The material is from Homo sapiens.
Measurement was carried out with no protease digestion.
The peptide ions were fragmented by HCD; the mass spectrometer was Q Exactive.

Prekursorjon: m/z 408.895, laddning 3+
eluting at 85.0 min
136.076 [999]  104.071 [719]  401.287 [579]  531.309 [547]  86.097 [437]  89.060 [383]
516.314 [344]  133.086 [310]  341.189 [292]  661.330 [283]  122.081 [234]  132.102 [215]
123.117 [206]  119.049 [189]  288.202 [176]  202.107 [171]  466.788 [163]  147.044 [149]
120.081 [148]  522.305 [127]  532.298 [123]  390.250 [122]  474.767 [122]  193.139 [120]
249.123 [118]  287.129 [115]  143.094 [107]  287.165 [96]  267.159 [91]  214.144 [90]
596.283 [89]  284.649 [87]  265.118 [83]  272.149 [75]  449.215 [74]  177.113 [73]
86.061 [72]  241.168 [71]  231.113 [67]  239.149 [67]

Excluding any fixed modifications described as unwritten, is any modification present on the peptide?
No, none.

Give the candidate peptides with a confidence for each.
YERFLDIRL - 99%

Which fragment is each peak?
136.076 [Y immonium]; 401.287 [y3]; 531.309 [y8++]; 86.097 [L/I immonium]; 516.314 [y4]; 132.102 [y1]; 288.202 [y2]; 466.788 [y7++]; 120.081 [F immonium]; 522.305 [y8-H2O++]; 596.283 [b4]; 265.118 [a2]; 449.215 [b3]

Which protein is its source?
CTP synthase 1 (CTPS1, P17812), residues 74 to 82.

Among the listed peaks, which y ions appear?
y1, y2, y3, y4, y7 and y8.